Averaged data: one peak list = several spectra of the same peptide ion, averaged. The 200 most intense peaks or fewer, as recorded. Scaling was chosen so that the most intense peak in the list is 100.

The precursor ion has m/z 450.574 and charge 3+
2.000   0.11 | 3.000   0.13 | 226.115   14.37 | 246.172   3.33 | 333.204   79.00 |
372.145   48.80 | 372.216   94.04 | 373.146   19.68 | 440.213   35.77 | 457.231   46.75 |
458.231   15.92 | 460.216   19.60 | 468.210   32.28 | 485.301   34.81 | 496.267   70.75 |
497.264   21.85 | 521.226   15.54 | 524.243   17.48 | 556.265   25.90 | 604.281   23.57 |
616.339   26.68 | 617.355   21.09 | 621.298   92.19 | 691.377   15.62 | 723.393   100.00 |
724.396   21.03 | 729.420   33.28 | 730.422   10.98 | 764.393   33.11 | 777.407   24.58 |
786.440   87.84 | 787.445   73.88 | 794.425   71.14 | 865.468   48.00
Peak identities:
m/z 246.17: y2+
m/z 333.20: y3+
m/z 496.27: y4+
m/z 723.39: y6+
m/z 794.43: y7+
m/z 865.47: y8+
m/z 372.15: b4+
m/z 556.27: b6+
m/z 777.41: y7-NH3+
m/z 468.21: b5-NH3+
m/z 373.15: b4+ iso1
m/z 497.26: y4+ iso1
m/z 724.40: y6+ iso1
Ranking: {"AADNIAANLYSVK": "almost certain, 99%"}
Modified residues: none
Formula: C59H96N16O20
Explained intensity: 44%
Bond coverage: 7 of 12

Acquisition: Sample origin: Zea mays. Method used for fragmentation: CID.